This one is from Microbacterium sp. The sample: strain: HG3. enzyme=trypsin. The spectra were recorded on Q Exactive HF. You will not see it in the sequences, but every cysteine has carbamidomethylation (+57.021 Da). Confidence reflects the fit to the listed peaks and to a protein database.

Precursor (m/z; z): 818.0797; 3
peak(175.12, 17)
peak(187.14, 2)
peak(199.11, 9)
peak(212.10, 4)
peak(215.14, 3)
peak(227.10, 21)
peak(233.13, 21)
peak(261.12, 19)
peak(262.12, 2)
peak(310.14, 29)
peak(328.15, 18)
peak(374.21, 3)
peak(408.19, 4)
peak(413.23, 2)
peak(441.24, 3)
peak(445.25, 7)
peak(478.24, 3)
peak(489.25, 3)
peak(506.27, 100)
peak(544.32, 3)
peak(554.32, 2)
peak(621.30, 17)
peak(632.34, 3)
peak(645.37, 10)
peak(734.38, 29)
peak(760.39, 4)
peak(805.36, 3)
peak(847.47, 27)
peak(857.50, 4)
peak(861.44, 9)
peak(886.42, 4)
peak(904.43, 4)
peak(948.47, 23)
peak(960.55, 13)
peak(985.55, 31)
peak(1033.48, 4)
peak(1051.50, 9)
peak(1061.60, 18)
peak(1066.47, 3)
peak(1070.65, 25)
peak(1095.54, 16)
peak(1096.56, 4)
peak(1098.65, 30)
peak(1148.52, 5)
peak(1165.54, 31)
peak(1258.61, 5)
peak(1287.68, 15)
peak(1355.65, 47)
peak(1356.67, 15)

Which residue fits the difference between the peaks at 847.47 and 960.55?
A residue mass of 113.08, that of leucine or isoleucine (L/I), matches the observed gap of 113.08.

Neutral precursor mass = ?
In daltons, 2451.217, from (m/z − 1.00728) × 3.

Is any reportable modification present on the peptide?
None.

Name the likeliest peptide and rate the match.
VSGPHGPGNTFNPETLLLDPYAR (confidence 99%)

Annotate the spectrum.
175.12 -> y1 +R, 506.27 -> y4 +PYA, 621.30 -> y5 +D, 734.38 -> y6 +L, 847.47 -> y7 +L, 960.55 -> y8 +L, 1061.60 -> y9 +T, 1287.68 -> y11 +PE, 478.24 -> b5, 904.43 -> b10, 1051.50 -> b11 +F, 1165.54 -> b12 +N, 489.25 -> y4-NH3, 1096.56 -> y20-NH3 2+, 886.42 -> b10-H2O, 1033.48 -> b11-H2O, 1148.52 -> b12-NH3, 1095.54 -> b21-NH3 2+, 187.14 -> int(TL-CO), 199.11 -> int(PE-CO), 212.10 -> int(NP), 215.14 -> int(TL), 227.10 -> int(PE), 233.13 -> int(PY-CO), 261.12 -> int(PY), 262.12 -> int(FN), 310.14 -> int(PET-H2O), 328.15 -> int(PET), 441.24 -> int(PETL), 554.32 -> int(PETLL)
Looks chimeric with: GRVVIFGAGAGLPYFSTDTVAAQR (3+), giving 374.21 -> y3, 445.25 -> y4, 544.32 -> y5, 645.37 -> y6, 760.39 -> y7, 857.50 -> b9, 861.44 -> y8, 948.47 -> y9, 985.55 -> b11, 1098.65 -> b12, 1258.61 -> y11, 1355.65 -> y12